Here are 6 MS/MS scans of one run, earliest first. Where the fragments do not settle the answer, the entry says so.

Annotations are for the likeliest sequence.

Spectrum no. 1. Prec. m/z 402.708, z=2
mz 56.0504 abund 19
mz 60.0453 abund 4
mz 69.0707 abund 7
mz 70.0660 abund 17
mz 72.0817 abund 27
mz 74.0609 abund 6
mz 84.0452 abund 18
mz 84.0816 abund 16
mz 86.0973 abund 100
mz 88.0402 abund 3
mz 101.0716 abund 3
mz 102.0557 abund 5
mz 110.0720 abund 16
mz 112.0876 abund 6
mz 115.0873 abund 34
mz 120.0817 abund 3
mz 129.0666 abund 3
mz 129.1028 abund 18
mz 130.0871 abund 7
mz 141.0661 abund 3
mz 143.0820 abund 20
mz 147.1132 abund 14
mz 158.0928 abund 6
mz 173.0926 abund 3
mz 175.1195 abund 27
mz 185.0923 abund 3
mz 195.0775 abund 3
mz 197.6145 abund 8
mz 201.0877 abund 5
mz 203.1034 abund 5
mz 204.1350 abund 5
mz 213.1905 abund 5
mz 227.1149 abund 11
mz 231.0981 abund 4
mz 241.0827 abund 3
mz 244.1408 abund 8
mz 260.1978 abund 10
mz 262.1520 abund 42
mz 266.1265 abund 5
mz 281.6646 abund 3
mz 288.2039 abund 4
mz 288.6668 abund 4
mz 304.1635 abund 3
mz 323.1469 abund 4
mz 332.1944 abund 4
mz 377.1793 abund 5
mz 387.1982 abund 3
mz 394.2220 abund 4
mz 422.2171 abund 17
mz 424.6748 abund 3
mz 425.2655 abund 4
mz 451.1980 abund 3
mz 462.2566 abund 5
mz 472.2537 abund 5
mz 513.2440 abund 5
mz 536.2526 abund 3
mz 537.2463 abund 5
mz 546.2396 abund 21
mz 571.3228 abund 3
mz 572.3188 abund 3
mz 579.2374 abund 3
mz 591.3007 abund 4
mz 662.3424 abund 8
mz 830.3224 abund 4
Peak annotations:
y1 +K 147.11
y2 +L 260.20
y4 +SD 462.26
y5 +E 591.30
y6 +A 662.34
b2 +AA 143.08
y1-H2O 129.10
y1-NH3 130.09
a2 115.09
S immonium 60.05
E-H2O immonium 84.05
K-NH3 immonium 84.08
L/I immonium 86.10
D immonium 88.04
E immonium 102.06
Leading candidate: AAAESDLK - 99%

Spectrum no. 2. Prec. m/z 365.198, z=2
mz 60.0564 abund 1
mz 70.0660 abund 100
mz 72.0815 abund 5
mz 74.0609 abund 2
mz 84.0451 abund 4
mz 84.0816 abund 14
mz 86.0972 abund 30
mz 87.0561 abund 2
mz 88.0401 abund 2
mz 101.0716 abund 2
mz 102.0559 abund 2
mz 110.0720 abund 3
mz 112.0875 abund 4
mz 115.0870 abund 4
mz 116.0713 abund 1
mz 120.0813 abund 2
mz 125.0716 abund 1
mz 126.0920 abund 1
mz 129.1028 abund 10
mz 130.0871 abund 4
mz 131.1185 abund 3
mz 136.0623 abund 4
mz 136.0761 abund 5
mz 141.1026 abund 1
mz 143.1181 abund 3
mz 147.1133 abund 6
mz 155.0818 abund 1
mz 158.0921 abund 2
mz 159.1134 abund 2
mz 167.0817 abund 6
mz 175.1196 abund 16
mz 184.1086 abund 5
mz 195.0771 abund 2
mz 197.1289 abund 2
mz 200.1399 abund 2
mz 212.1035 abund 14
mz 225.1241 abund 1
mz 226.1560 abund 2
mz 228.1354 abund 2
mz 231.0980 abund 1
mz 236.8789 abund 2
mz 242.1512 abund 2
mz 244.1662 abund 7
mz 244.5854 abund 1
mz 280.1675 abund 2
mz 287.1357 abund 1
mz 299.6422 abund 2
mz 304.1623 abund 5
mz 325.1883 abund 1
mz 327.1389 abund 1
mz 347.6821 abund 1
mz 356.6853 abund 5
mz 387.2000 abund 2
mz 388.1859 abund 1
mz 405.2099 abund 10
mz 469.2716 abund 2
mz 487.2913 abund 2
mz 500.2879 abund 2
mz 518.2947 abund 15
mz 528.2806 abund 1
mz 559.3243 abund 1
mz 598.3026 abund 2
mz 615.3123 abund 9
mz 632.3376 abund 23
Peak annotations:
y1 +R 175.12
y2 +E 304.16
y3 +T 405.21
y4 +I 518.29
b2 +GP 155.08
b3 +G 212.10
b4 +I 325.19
y1-NH3 158.09
y2-NH3 287.14
y3-H2O 387.20
y3-NH3 388.19
y4-H2O 500.29
a3 184.11
prec-NH3²⁺ 356.69
int(TE) 231.10
P immonium 70.07
T immonium 74.06
E-H2O immonium 84.05
L/I immonium 86.10
E immonium 102.06
R-NH3 immonium 112.09
Leading candidate: GPGITER - 75%; alternatively PGGITER - 15%

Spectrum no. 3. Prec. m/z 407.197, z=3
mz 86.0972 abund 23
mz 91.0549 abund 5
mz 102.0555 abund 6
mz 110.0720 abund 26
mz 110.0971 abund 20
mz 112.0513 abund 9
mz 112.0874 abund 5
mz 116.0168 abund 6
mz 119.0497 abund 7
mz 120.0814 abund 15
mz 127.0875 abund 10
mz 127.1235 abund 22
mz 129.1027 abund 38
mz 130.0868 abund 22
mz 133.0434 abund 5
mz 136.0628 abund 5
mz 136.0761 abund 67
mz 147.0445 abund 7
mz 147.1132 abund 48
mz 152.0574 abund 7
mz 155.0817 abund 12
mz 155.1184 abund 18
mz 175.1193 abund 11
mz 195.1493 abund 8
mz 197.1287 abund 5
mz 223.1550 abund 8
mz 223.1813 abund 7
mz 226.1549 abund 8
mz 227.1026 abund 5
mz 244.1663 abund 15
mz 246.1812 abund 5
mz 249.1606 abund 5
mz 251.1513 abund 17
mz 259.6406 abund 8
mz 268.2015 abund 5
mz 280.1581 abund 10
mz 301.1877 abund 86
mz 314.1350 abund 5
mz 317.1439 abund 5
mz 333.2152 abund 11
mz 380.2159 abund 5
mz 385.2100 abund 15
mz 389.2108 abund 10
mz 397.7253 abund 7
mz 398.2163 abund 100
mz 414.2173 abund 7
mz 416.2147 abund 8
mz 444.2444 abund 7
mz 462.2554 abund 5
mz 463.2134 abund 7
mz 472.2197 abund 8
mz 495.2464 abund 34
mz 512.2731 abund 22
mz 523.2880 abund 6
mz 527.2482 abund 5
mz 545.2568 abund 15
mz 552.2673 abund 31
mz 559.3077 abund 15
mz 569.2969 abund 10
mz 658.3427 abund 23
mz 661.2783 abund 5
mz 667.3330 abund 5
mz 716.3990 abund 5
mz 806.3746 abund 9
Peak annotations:
y1 +K 147.11
y2 +V 246.18
y3 +S 333.22
y4 +E 462.26
y5 +P 559.31
y5²⁺ 280.16
y7 +SC[+57.0215] 806.37
y8²⁺ +H 472.22
b3 +YLH 414.22
b5 +SC[+57.0215] 661.28
y1-H2O 129.10
y1-NH3 130.09
y4-H2O 444.24
y8-H2O²⁺ 463.21
a2 249.16
int(PES) 314.14
L/I immonium 86.10
E immonium 102.06
H immonium 110.07
C(cam) immonium 133.04
Y immonium 136.08
Leading candidate: YLHSC[+57.0215]PESVK - 99%

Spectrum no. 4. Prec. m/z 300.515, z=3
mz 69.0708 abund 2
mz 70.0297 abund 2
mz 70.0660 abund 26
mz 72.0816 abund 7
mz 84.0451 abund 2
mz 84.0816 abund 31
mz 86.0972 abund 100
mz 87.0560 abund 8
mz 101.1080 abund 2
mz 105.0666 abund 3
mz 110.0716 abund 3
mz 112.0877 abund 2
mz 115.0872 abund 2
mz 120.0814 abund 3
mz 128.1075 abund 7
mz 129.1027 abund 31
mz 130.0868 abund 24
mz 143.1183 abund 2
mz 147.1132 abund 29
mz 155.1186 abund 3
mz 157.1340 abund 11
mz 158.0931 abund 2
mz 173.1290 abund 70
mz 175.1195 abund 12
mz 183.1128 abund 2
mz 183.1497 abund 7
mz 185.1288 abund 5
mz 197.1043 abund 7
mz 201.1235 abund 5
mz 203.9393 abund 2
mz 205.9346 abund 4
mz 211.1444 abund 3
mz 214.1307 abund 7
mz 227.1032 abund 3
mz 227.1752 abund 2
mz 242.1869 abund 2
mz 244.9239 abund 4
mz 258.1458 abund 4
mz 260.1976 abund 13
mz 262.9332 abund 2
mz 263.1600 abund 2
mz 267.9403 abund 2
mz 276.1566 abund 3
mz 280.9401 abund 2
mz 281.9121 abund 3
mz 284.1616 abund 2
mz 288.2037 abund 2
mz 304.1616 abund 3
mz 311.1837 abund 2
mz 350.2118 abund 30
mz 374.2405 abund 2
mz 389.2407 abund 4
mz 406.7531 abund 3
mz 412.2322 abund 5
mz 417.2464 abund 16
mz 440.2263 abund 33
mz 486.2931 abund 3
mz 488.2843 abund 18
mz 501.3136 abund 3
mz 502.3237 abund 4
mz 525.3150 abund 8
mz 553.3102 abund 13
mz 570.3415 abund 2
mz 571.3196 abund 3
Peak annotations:
y1 +K 147.11
y2 +L 260.20
y3 +E 389.24
y4 +P 486.29
y6²⁺ +GR 350.21
y7²⁺ +I 406.75
b2 +SI 201.12
b3 +G 258.15
y1-H2O 129.10
y1-NH3 130.09
y2-H2O 242.19
b2-H2O 183.11
a2 173.13
int(GR) 214.13
int(PE) 227.10
int(GRP) 311.18
int(GRPE) 440.23
P immonium 70.07
E-H2O immonium 84.05
K-NH3 immonium 84.08
L/I immonium 86.10
K immonium 101.11
R-NH3 immonium 112.09
Leading candidate: SIGRPELK - 99%

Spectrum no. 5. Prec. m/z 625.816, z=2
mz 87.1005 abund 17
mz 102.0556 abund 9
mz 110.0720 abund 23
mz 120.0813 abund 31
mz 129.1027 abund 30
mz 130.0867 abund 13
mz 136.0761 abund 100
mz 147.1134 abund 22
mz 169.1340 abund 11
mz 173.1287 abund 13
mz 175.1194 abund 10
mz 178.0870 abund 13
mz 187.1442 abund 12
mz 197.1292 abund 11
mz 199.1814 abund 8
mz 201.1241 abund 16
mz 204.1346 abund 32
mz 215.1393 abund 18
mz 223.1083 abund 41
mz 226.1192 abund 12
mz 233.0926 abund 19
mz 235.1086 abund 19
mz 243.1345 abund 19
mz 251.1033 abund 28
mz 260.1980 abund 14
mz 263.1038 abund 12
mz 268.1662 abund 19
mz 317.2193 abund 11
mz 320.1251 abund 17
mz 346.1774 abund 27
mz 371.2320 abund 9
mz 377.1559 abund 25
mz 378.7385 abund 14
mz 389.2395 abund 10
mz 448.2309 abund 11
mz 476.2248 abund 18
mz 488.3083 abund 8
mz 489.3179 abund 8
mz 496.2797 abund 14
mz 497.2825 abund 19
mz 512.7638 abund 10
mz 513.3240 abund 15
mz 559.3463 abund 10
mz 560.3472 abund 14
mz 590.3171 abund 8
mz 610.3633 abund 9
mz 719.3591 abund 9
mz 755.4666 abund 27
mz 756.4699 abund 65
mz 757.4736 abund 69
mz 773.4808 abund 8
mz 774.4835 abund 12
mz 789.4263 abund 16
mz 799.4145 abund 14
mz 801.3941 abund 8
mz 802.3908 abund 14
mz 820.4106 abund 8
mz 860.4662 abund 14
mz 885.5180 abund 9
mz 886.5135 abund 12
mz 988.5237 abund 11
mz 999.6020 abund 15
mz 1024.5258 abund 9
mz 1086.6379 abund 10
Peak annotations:
y1 +R 175.12
y6 789.43
y7 +A 860.47
y9 +GA 988.52
b2 +DF 263.10
b3 +G 320.13
a2 235.11
E immonium 102.06
F immonium 120.08
Leading candidate: DFGAAFEPLQR - 90%
Probable co-eluting peptide: YSLEPVAVELK [z=2] - y1 147.11, b2 251.10, y2 260.20, y3 389.24, y4 488.31, y5 559.35, y7 755.47

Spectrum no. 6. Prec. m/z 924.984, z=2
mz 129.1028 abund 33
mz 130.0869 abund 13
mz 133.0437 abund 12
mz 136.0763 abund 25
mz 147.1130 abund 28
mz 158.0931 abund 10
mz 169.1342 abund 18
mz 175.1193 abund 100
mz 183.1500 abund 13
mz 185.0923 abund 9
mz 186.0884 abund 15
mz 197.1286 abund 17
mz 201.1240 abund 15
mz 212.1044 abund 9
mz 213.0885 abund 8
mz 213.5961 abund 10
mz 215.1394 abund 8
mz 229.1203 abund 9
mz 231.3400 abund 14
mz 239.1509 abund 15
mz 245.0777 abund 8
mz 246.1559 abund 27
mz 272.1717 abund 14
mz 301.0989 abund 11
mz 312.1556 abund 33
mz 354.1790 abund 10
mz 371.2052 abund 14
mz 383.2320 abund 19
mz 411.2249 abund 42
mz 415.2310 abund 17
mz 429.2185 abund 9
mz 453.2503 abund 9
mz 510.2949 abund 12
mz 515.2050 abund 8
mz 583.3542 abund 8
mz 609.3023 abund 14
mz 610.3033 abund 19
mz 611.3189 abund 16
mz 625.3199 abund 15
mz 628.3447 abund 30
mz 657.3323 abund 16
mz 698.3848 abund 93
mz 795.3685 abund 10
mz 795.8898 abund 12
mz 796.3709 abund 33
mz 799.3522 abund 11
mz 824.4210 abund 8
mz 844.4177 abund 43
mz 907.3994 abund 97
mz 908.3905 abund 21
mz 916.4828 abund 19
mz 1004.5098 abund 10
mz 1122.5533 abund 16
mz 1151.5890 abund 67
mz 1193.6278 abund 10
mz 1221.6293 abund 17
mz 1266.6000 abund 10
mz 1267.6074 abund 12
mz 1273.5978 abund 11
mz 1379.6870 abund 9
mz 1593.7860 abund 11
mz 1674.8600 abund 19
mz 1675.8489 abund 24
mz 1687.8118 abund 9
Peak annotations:
y1 +R 175.12
y5 628.34
y8 +YNV 1004.51
y9 +F 1151.59
y10 +D 1266.60
y11 +L 1379.69
y13 +DV 1593.79
b3 +VRD 371.21
b5 +VL 583.35
b6 +D 698.38
b9 +FYN 1122.55
b10 +V 1221.63
b10²⁺ 611.32
b14 1674.86
y1-NH3 158.09
y7-NH3 824.42
b2-NH3 239.15
b3-NH3 354.18
b4-NH3 453.25
a10 1193.63
prec-NH3²⁺ 916.48
Y immonium 136.08
y10 13C 1267.61
Leading candidate: VRDVLDFYNVPIQDR - 99%

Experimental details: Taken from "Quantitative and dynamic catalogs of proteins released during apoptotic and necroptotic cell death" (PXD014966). Derived from Homo sapiens. Sample details: time: 7 h; method: label-free. Protein digestion was performed with trypsin. The fragments were produced by HCD.